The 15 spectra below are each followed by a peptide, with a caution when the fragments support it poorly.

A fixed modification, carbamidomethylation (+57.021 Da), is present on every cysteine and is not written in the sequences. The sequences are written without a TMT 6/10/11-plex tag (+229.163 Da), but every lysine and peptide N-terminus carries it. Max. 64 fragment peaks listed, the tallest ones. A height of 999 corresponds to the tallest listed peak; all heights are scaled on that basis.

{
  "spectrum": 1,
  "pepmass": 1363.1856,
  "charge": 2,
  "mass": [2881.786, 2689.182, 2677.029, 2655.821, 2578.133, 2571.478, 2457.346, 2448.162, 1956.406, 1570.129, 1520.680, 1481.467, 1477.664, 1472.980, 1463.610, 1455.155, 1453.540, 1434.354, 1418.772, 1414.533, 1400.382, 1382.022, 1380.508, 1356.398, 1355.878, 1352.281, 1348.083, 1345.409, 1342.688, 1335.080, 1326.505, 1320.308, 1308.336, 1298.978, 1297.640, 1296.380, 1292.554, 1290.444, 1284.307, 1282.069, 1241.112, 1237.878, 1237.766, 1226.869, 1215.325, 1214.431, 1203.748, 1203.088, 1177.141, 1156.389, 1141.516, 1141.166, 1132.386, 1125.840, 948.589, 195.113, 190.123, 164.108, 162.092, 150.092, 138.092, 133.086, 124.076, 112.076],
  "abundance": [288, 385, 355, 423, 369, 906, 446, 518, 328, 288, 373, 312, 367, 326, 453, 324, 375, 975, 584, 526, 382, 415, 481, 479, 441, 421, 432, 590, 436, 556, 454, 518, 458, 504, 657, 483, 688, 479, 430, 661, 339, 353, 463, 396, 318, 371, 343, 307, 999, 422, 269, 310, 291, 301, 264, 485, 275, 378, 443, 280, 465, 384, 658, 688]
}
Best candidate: no reliable match

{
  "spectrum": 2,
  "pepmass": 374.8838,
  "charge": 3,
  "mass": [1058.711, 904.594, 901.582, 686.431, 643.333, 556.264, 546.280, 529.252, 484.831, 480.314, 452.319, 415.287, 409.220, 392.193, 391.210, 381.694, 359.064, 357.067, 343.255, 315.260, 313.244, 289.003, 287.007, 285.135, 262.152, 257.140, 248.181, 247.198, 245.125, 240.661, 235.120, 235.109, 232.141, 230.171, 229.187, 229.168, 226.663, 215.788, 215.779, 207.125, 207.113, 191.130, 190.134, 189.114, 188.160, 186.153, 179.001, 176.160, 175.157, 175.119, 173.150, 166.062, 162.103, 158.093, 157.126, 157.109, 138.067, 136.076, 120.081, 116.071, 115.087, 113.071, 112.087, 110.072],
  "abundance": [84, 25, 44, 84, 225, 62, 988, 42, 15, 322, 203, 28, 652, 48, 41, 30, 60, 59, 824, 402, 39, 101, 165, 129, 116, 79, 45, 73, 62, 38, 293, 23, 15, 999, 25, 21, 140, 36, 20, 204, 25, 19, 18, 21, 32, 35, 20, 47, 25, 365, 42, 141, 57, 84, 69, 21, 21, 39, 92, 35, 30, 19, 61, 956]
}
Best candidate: LHPHFSR
Chance of being right: 90%
Theoretical neutral mass: 1121.6297 Da
Error: -0.1 ppm
Assigned peaks: y1 (175.12) | y2 (262.15) | y3 (409.22) | y4 (546.28) | y5 (643.33) | b1 (343.26) | b2 (480.31) | b2++ (240.66) | y1-H2O (157.11) | y1-NH3 (158.09) | y2-NH3 (245.13) | y3-H2O (391.21) | y3-NH3 (392.19) | y4-NH3 (529.25) | y6-H2O++ (381.69) | a1 (315.26) | a2 (452.32) | int. FS-CO (207.11) | int. HP-CO (207.13) | int. FS (235.11) | int. HP (235.12) | int. HF-CO (257.14) | int. HF (285.14) | immonium H (110.07) | immonium R-NH3 (112.09) | immonium F (120.08) | tag ion (230.17)

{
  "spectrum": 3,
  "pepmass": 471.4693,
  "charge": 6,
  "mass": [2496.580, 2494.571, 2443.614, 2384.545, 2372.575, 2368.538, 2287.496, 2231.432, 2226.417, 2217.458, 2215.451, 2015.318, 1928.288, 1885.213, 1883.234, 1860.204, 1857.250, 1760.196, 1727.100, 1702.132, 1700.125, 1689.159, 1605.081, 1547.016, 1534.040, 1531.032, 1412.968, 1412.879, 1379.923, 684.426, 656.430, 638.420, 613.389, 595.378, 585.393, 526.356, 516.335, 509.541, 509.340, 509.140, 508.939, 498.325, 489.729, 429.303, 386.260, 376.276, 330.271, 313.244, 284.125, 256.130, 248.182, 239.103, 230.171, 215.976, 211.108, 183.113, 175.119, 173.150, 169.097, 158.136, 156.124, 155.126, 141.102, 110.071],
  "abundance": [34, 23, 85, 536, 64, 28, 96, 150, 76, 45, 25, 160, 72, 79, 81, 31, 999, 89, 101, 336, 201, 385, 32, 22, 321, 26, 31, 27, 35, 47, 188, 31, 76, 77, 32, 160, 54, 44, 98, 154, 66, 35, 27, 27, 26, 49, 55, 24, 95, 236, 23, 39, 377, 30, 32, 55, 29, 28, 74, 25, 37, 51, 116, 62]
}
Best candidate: no reliable match

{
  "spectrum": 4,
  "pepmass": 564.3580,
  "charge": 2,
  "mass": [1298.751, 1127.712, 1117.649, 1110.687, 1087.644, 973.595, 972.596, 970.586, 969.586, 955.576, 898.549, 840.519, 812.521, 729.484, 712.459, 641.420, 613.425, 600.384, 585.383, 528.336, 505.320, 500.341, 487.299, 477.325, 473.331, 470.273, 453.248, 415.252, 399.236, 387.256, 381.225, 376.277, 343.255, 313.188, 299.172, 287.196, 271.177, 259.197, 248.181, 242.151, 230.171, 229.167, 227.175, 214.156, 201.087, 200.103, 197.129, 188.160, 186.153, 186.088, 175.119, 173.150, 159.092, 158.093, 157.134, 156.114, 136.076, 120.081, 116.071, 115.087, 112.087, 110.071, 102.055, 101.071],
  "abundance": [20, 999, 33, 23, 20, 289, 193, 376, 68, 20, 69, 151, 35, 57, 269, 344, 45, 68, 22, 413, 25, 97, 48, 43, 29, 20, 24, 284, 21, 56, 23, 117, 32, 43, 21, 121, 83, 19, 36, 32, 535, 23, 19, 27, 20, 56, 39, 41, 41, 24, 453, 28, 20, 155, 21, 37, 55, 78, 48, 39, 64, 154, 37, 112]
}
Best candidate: GQLLAQLR
Chance of being right: 95%
Theoretical neutral mass: 1126.7025 Da
Error: -1.0 ppm
Protein: ATP-dependent RNA helicase DHX33 (DHX33, Q9H6R0)
Species: Homo sapiens
Assigned peaks: y1 (175.12) | y4 (487.30) | y5 (600.38) | b1 (287.20) | b2 (415.25) | b3 (528.34) | b4 (641.42) | b5 (712.46) | b6 (840.52) | y1-NH3 (158.09) | y2-NH3 (271.18) | y3-NH3 (399.24) | y4-NH3 (470.27) | a1 (259.20) | a2 (387.26) | a3 (500.34) | a4 (613.43) | a6 (812.52) | precursor (1127.71) | int. LAQ (313.19) | immonium Q (101.07) | immonium R-NH3 (112.09) | tag ion (230.17)

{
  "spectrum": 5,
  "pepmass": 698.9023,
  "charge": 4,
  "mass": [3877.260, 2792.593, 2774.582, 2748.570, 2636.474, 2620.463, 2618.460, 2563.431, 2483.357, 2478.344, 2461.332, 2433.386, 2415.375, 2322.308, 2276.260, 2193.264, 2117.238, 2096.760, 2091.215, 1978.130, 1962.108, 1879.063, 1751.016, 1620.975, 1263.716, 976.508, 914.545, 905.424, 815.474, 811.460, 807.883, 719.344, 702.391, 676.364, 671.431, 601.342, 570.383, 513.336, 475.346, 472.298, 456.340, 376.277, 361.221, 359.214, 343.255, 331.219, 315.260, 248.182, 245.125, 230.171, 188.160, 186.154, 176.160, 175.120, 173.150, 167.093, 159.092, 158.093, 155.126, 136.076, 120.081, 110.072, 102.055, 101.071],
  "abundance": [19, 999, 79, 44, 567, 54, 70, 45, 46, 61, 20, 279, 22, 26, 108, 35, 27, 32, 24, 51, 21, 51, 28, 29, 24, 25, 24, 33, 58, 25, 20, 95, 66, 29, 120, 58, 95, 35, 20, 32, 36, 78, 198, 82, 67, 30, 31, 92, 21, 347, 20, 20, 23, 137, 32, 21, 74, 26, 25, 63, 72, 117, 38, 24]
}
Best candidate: EIETLVEEKTKESLDVSR
Chance of being right: 99%
Theoretical neutral mass: 2791.5787 Da
Error: +0.5 ppm
Protein: Prolyl 3-hydroxylase 1 (P3H1, Q32P28)
Species: Homo sapiens
Assigned peaks: y1 (175.12) | y3 (361.22) | y6 (676.36) | y9 (1263.72) | y10 (1620.98) | y12 (1879.06) | y13 (1978.13) | y14 (2091.22) | b1 (359.21) | b2 (472.30) | b3 (601.34) | b4 (702.39) | b5 (815.47) | b6 (914.55) | b12 (2117.24) | b15+++ (811.46) | y1-NH3 (158.09) | y2-NH3 (245.13) | b15-NH3 (2415.38) | a1 (331.22) | precursor (2792.59) | immonium E (102.06) | tag ion (230.17)

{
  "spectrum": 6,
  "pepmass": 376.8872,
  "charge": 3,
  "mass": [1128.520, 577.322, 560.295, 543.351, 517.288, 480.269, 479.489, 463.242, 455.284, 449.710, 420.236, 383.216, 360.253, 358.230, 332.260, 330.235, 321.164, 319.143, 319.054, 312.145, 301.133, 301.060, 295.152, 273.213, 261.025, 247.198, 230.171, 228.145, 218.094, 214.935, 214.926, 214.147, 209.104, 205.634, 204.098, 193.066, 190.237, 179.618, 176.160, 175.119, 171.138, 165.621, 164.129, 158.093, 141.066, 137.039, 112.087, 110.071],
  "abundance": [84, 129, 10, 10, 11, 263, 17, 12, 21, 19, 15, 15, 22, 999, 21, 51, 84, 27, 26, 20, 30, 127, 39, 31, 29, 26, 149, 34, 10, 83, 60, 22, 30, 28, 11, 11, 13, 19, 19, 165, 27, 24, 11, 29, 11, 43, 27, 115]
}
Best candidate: QPPPPAHR
Chance of being right: 95%
Theoretical neutral mass: 1127.6403 Da
Error: -0.4 ppm
Protein: Interferon regulatory factor 2-binding protein 2 (IRF2BP2, Q7Z5L9)
Species: Homo sapiens
Assigned peaks: y1 (175.12) | y3 (383.22) | y4 (480.27) | y5 (577.32) | b1 (358.23) | b2 (455.28) | y1-NH3 (158.09) | y2-NH3 (295.15) | y4-NH3 (463.24) | y5-NH3 (560.30) | a1 (330.24) | int. AH (209.10) | immonium H (110.07) | immonium R-NH3 (112.09) | tag ion (230.17)

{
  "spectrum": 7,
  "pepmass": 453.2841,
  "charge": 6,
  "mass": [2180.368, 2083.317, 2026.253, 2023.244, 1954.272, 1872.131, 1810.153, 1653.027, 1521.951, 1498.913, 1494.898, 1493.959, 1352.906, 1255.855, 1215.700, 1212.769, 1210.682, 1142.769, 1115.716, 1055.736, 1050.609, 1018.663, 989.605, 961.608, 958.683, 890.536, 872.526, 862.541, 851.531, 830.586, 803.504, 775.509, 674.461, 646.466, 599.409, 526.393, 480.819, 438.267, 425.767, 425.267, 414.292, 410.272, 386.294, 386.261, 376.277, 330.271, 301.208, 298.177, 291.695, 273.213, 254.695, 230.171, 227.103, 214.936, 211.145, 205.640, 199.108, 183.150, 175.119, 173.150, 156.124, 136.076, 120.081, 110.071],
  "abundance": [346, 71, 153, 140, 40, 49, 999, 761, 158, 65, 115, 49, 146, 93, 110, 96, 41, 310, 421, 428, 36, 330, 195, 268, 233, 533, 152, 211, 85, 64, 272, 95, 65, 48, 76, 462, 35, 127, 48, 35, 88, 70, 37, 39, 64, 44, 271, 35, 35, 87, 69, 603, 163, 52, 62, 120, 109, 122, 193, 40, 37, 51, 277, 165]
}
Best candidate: no reliable match

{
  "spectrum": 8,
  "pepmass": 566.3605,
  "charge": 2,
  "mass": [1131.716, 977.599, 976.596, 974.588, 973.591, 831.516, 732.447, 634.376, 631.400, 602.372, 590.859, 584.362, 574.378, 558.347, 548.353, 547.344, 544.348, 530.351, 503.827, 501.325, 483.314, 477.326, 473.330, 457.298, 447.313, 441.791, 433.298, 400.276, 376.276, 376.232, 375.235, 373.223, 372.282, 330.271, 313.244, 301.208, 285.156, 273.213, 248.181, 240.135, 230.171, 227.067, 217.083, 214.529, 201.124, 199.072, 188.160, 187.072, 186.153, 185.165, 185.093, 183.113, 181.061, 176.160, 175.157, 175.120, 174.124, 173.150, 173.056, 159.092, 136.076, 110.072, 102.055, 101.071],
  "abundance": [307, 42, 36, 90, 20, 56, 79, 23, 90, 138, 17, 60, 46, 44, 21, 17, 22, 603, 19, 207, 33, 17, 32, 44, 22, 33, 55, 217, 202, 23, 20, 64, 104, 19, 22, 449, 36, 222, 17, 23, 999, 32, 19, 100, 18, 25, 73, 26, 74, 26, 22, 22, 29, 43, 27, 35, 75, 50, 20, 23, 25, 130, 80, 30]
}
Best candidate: AVTTPGK
Chance of being right: 90%
Theoretical neutral mass: 1130.7065 Da
Error: -0.1 ppm
Protein: Nucleolin (NCL, P19338)
Species: Homo sapiens
Assigned peaks: y1 (376.28) | y2 (433.30) | y3 (530.35) | y4 (631.40) | y5 (732.45) | y6 (831.52) | b1 (301.21) | b2 (400.28) | b3 (501.33) | b4 (602.37) | b3-H2O (483.31) | b4-H2O (584.36) | a1 (273.21) | a2 (372.28) | a3 (473.33) | a4 (574.38) | precursor (1131.72) | int. VT-H2O (183.11) | int. VT (201.12) | tag ion (230.17)

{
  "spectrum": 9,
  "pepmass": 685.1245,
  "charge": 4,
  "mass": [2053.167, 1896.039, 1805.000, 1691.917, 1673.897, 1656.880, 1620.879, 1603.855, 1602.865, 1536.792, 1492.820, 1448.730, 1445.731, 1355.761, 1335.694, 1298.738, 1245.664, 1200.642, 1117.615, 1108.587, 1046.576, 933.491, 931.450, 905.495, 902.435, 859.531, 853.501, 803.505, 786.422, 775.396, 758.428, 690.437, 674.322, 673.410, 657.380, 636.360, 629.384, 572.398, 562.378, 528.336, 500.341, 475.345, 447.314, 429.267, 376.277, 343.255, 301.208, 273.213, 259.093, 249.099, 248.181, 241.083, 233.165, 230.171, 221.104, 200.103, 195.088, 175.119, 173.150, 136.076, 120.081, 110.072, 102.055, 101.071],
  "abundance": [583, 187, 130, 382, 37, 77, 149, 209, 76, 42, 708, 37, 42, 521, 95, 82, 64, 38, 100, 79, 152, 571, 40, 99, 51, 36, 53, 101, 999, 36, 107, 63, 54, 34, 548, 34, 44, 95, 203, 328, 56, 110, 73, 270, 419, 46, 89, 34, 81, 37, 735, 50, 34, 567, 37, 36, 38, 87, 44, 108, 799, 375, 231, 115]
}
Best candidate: unidentified

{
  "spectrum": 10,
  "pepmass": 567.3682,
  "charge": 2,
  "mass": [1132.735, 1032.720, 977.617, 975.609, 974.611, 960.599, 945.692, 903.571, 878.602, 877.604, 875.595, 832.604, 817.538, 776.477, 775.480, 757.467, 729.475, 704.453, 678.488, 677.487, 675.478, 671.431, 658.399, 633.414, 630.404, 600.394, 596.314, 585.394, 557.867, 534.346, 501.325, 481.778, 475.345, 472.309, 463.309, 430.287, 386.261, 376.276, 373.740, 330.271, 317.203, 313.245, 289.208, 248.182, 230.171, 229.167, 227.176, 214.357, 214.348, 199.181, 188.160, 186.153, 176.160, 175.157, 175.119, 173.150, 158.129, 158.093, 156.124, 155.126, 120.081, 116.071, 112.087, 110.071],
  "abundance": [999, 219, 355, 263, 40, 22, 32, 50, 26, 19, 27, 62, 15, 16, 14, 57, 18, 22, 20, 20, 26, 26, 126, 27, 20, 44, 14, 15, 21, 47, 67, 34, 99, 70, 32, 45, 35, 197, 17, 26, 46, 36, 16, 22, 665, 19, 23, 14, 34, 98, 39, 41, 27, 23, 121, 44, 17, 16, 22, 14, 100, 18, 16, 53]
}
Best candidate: SLAVASK
Chance of being right: 85%
Theoretical neutral mass: 1132.7222 Da
Error: -0.3 ppm
Protein: Rho guanine nucleotide exchange factor 16 (ARHGEF16, Q5VV41)
Species: Homo sapiens
Assigned peaks: y1 (376.28) | y2 (463.31) | y3 (534.35) | y4 (633.41) | y5 (704.45) | y6 (817.54) | b1 (317.20) | b2 (430.29) | b3 (501.33) | b4 (600.39) | b5 (671.43) | a1 (289.21) | tag ion (230.17)

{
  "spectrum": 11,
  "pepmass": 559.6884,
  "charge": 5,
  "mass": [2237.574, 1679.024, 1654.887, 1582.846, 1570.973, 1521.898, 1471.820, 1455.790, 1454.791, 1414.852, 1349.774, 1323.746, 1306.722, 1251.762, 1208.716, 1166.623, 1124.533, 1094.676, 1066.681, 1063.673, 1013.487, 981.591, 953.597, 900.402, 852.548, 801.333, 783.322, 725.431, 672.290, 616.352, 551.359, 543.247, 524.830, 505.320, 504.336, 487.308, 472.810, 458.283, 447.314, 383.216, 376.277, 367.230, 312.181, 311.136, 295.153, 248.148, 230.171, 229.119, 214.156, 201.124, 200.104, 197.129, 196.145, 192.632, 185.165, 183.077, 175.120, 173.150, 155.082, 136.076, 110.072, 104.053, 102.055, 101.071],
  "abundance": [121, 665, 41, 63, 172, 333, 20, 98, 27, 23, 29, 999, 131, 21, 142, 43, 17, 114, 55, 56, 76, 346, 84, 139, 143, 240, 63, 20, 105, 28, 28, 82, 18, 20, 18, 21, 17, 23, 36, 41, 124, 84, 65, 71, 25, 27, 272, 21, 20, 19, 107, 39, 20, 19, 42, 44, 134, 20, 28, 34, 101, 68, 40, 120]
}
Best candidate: HQKELNDMQAQLVEECAHR
Chance of being right: 99%
Theoretical neutral mass: 2793.4056 Da
Error: +0.0 ppm
Protein: Rho-associated protein kinase 1 (ROCK1, Q13464)
Species: Homo sapiens
Assigned peaks: y1 (175.12) | y2 (312.18) | y3 (383.22) | y4 (543.25) | y5 (672.29) | y6 (801.33) | y7 (900.40) | y8 (1013.49) | b1 (367.23) | b2++ (248.15) | b3 (852.55) | b4 (981.59) | b5 (1094.68) | b6 (1208.72) | b7 (1323.75) | b8 (1454.79) | b9 (1582.85) | y2-NH3 (295.15) | y6-H2O (783.32) | b7-NH3 (1306.72) | a4 (953.60) | a5 (1066.68) | int. QA (200.10) | int. VE-CO (201.12) | int. VE (229.12) | int. KE (487.31) | immonium Q (101.07) | immonium E (102.06) | immonium M (104.05) | immonium H (110.07) | tag ion (230.17)

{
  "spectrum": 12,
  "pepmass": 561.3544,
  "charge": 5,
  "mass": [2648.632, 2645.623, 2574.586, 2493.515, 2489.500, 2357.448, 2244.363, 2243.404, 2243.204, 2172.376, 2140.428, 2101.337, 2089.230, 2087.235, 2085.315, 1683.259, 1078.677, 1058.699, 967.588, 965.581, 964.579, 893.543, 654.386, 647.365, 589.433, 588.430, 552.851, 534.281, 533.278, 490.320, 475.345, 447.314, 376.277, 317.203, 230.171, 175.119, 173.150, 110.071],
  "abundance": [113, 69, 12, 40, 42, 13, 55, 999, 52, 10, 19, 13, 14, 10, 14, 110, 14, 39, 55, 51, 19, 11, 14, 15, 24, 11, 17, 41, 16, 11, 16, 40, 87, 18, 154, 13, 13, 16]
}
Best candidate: VNKTKSEKPAGADLAK
Chance of being right: 60%
Close rivals: SKFSGFGKIFKPWK (10%)
More than one peptide fits the precursor and some of the fragments.
Assigned peaks under the best match: y1 (376.28) | y2 (447.31) | tag ion (230.17)

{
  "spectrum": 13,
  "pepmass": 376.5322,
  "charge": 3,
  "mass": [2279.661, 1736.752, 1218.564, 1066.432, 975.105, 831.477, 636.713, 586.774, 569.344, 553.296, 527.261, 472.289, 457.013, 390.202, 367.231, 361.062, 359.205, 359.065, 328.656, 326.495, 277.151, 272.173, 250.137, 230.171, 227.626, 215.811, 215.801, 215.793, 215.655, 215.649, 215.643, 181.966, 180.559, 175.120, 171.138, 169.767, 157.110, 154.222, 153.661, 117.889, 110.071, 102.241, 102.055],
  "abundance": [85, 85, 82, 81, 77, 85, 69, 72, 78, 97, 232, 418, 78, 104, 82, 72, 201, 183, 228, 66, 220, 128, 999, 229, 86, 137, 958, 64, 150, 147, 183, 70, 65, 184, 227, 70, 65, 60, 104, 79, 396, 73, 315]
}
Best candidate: CHELSPR
Chance of being right: 90%
Theoretical neutral mass: 1126.5756 Da
Error: -0.7 ppm
Protein: Testin (TES, Q9UGI8)
Species: Homo sapiens
Assigned peaks: y1 (175.12) | y2 (272.17) | y3 (359.21) | y4 (472.29) | b1 (390.20) | b2 (527.26) | b3++ (328.66) | y1-H2O (157.11) | immonium E (102.06) | immonium H (110.07) | tag ion (230.17)

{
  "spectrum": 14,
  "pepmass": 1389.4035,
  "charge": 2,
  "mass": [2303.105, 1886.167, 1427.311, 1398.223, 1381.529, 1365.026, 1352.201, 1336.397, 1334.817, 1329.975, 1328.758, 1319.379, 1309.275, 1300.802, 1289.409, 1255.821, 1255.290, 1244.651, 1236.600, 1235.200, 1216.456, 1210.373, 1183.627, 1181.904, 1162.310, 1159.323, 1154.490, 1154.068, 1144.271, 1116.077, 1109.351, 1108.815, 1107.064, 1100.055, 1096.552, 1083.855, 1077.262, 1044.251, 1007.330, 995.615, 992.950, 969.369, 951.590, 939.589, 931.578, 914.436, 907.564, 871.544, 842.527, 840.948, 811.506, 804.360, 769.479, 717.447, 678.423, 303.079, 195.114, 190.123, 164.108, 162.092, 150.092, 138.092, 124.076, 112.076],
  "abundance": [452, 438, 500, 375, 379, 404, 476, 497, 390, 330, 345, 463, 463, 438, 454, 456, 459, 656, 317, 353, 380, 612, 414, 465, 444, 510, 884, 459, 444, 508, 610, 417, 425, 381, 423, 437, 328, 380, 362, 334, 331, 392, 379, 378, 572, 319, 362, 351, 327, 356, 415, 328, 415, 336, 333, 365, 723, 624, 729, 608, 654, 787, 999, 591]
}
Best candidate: no reliable match

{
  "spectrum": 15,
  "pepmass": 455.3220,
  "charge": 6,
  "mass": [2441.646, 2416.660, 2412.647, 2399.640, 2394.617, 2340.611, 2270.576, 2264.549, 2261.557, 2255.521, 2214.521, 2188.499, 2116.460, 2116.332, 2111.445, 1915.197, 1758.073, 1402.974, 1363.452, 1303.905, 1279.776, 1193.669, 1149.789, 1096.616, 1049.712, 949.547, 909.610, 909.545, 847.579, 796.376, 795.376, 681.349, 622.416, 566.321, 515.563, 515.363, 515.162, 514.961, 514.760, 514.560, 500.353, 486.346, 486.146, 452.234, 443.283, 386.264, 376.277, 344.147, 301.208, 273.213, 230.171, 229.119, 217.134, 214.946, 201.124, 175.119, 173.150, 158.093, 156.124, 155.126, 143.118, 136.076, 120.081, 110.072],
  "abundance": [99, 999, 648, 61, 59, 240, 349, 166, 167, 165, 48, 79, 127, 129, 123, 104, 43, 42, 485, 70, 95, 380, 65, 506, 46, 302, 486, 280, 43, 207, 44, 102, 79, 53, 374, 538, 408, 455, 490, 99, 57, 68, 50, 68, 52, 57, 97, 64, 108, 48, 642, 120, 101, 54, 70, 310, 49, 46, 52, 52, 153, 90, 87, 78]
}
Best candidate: unassigned

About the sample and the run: The analysed material came from Homo sapiens. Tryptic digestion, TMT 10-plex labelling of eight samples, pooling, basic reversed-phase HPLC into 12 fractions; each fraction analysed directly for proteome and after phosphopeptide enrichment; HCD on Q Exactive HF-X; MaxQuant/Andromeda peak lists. Protease used: trypsin. Spectra from Q Exactive HF-X. Charge deconvolution was applied to those fragments whose charge was readable.